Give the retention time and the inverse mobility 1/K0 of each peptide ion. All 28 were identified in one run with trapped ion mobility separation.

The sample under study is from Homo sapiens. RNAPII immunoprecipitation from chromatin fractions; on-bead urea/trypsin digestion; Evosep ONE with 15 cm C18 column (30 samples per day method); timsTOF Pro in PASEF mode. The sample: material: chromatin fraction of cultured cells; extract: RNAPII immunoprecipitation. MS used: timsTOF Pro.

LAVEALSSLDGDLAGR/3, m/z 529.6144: 34.0 min, 1/K0 0.828
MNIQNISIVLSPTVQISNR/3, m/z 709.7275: 39.1 min, 1/K0 0.961
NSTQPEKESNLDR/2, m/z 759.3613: 6.7 min, 1/K0 0.958
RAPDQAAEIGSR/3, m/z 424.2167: 8.9 min, 1/K0 0.747
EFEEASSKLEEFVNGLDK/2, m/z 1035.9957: 36.5 min, 1/K0 1.161
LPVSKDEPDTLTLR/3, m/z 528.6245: 20.4 min, 1/K0 0.779
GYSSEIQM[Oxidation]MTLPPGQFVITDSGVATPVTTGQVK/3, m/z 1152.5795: 39.0 min, 1/K0 1.157
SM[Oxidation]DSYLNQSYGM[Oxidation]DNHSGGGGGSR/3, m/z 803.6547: 13.6 min, 1/K0 0.882
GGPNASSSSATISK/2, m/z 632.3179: 7.9 min, 1/K0 0.879
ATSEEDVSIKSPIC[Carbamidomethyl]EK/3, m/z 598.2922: 17.4 min, 1/K0 0.806
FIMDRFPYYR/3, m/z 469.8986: 28.8 min, 1/K0 0.752
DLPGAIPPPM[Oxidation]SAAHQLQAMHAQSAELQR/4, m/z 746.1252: 26.7 min, 1/K0 0.979
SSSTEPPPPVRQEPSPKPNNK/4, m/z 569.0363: 9.2 min, 1/K0 0.834
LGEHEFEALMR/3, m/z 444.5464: 25.8 min, 1/K0 0.742
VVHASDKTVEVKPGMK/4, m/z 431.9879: 9.0 min, 1/K0 0.759
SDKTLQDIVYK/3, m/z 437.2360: 19.0 min, 1/K0 0.747
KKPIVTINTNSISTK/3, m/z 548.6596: 15.0 min, 1/K0 0.789
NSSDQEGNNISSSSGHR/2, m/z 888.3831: 5.7 min, 1/K0 1.025
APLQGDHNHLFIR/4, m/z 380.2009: 17.3 min, 1/K0 0.717
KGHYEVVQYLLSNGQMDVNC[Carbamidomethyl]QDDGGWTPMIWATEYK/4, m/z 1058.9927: 42.1 min, 1/K0 0.962
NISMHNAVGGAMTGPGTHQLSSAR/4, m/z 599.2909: 17.7 min, 1/K0 0.884
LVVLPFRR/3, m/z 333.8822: 24.7 min, 1/K0 0.718
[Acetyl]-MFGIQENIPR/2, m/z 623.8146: 37.6 min, 1/K0 0.951
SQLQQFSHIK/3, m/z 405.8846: 15.8 min, 1/K0 0.711
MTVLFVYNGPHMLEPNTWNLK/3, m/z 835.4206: 40.2 min, 1/K0 0.952
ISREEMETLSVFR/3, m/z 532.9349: 27.7 min, 1/K0 0.780
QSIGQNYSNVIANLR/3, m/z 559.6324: 30.0 min, 1/K0 0.859
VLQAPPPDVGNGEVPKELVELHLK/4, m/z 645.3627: 30.6 min, 1/K0 0.893